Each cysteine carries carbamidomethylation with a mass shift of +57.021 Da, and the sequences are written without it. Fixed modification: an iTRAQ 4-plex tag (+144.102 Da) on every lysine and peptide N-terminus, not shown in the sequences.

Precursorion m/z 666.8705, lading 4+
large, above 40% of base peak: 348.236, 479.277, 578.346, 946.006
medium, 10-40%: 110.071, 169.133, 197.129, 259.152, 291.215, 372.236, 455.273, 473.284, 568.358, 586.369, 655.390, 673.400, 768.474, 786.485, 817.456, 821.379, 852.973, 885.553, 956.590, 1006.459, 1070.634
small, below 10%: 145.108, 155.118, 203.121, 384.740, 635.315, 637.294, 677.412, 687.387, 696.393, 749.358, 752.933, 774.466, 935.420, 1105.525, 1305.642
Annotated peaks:
y2 348.236
y3 479.277
y4 578.346
b17^2 946.006
b6-H2O 768.474
b5-H2O 655.390
b5 673.400
y1 291.215
internal PV-CO 169.133
b4 586.369
b6 786.485
b14^2 817.456
b7 885.553
immonium H 110.071
b15^2 852.973
b3 473.284
b1 259.152
b3-H2O 455.273
b2 372.236
internal PV 197.129
b4-H2O 568.358
b8 956.590
b9 1070.634
b12-H2O^2 687.387
b12^2 696.393
y5 677.412
y6 774.466
b13^2 752.933
intact tag 145.108
internal PSHLEA 635.315
ID: NITLSLVANPSHLEAADPVVMGK
Probability correct: 99%
Modified residues: only the fixed ones | Theoretical neutral mass: 2663.4560 Da | Bond coverage: 19 of 22 | From protein: 2-oxoglutarate dehydrogenase complex component E1 (Ogdh, Q60597) | Position in protein: 365-387 | Precursor neutral mass: 2663.453 Da

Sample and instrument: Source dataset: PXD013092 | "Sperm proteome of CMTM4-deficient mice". The sample derives from Mus musculus. Sample conditions: material: sperm; itraq mix: Cmtm4 knockout and wild type. The protease here was trypsin. The instrument used was Q Exactive.